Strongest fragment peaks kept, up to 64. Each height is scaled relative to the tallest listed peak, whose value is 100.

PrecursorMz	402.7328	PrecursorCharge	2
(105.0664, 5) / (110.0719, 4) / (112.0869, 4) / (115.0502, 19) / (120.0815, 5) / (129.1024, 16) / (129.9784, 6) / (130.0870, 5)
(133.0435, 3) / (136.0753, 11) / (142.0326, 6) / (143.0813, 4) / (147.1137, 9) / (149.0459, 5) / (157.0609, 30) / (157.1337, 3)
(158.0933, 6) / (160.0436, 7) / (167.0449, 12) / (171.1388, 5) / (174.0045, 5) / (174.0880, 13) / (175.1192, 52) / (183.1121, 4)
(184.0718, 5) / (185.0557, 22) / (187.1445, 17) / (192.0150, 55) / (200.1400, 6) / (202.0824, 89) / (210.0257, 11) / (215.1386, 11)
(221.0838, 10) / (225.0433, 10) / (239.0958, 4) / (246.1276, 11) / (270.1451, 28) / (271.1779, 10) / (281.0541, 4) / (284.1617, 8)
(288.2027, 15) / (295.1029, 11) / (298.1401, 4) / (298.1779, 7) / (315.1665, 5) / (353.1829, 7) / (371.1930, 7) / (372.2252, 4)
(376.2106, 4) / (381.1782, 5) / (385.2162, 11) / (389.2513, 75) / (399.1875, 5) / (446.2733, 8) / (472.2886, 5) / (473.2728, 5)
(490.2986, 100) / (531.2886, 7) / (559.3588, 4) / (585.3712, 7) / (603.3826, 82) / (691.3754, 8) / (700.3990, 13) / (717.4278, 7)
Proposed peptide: SNLTTLR
Conf.: 99%
Runners-up: nothing close
Mods: none | Molecular formula: C33H61N11O12 | Explained intensity: 59% | Bonds covered: 6 of 6 | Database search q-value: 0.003 | From protein: Chromatin structure-remodeling complex protein RSC3 (RSC3, Q06639)
Fragment matches: 490.2986 -> y_4; 202.0824 -> b_2; 603.3826 -> y_5; 389.2513 -> y_3; 175.1192 -> y_1; 185.0557 -> b_2-NH3; 187.1445 -> int LT-CO; 288.2027 -> y_2; 174.0880 -> a_2; 700.3990 -> y_6-NH3; 215.1386 -> int LT; 271.1779 -> y_2-NH3; 717.4278 -> y_6; 585.3712 -> y_5-H2O; 158.0933 -> y_1-NH3; 399.1875 -> b_4-NH3; 473.2728 -> y_4-NH3; 472.2886 -> y_4-H2O; 315.1665 -> b_3; 184.0718 -> b_2-H2O; 298.1401 -> b_3-NH3; 372.2252 -> y_3-NH3; 112.0869 -> imm(R-NH3)

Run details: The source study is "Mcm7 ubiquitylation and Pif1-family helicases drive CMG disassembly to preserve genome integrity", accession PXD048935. In terms of species, the sample is from Saccharomyces cerevisiae. The sample: strain: W303 background; material: cell extract immunoprecipitate; time: mid S-phase; extract: IgG immunoprecipitation, gel lane cut into 40 slices. Cleaved with trypsin. The experiment used Orbitrap Exploris 480 as its mass spectrometer.